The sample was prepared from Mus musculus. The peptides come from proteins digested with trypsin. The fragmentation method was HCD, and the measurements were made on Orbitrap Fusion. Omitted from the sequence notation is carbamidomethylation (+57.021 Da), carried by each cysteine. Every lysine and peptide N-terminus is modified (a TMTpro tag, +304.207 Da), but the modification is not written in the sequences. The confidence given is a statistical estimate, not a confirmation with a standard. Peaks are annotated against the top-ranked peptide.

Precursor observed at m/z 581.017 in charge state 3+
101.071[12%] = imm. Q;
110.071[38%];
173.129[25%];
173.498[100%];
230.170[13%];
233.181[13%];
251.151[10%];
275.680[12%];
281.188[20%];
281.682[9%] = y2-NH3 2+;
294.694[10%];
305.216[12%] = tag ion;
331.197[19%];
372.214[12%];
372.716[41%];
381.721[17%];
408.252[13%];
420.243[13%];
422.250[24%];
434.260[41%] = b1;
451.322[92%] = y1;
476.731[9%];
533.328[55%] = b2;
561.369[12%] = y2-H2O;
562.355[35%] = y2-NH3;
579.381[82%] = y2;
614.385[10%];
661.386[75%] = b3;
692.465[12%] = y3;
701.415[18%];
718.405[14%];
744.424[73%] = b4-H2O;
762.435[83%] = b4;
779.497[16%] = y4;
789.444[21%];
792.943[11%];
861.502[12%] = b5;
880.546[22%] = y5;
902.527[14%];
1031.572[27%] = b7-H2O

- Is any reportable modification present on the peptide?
  No modification to report.

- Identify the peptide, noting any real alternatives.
  1. EVQTVTSIQK	0.99
Probably mixed in: DIQGALHSYK, charge 3, m/z 580.67; its peaks: y2 614.385, y3 701.415, b4 718.405, b5 789.444, b6 902.527